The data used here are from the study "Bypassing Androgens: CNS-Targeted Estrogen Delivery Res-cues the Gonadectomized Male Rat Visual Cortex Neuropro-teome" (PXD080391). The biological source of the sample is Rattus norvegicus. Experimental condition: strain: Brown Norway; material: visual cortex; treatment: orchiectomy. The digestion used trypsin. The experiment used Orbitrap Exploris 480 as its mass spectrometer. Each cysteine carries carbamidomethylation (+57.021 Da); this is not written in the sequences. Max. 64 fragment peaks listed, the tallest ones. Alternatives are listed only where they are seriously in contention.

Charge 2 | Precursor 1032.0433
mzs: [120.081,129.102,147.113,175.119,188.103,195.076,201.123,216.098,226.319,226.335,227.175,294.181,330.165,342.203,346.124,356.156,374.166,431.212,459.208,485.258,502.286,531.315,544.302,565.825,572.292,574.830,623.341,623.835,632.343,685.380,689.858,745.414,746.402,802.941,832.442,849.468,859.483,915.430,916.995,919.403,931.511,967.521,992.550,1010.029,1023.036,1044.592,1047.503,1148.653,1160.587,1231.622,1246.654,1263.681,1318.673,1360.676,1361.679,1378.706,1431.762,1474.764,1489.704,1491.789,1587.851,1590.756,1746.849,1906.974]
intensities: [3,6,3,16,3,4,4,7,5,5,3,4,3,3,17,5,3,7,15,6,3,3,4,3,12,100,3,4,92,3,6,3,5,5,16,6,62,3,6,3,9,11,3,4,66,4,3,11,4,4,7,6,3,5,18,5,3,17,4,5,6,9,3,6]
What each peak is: 175.119: y(1), 502.286: y(4), 849.468: y(7), 531.315: y(9)++, 1148.653: y(10), 574.830: y(10)++, 1263.681: y(11), 632.343: y(11)++, 1378.706: y(12), 689.858: y(12)++, 1491.789: y(13), 746.402: y(13)++, 802.941: y(14)++, 859.483: y(15)++, 916.995: y(16)++, 967.521: y(17)++, 346.124: b(3), 459.208: b(4), 572.292: b(5), 685.380: b(6), 915.430: b(8), 485.258: y(4)-NH3, 745.414: y(6)-NH3, 832.442: y(7)-NH3, 931.511: y(8)-NH3, 1044.592: y(9)-NH3, 565.825: y(10)-H2O++, 1246.654: y(11)-NH3, 623.341: y(11)-H2O++, 623.835: y(11)-NH3++, 1361.679: y(12)-NH3, 1474.764: y(13)-NH3, 1587.851: y(14)-NH3, 431.212: a(4), 1023.036: prec-H2O++, 201.123: int. SL, 227.175: int. LL, 330.165: int. TDL, 342.203: int. DLL, 120.081: Imm-F
Putative peptide: ETDLLLDDSLVSLFGNRR
Estimated confidence: high
Not ruled out: none found
Mods: none; Error: +1.2 ppm; From protein: Peroxiredoxin-5, mitochondrial (Prdx5, Q9R063); Taxon: Rattus norvegicus; Order taken from the database: L10-V11, S12-F14, G15-R17
Probable co-eluting peptide: NTTGVTEEALKEFSMMFK, 2+, precursor 1032.00. Ions: 147.113: y(1), 216.098: b(2), 294.181: y(2), 374.166: b(4), 919.403: y(7), 1047.503: y(8), 1160.587: y(9), 1231.622: y(10), 1489.704: y(12), 1590.756: y(13), 1746.849: y(15)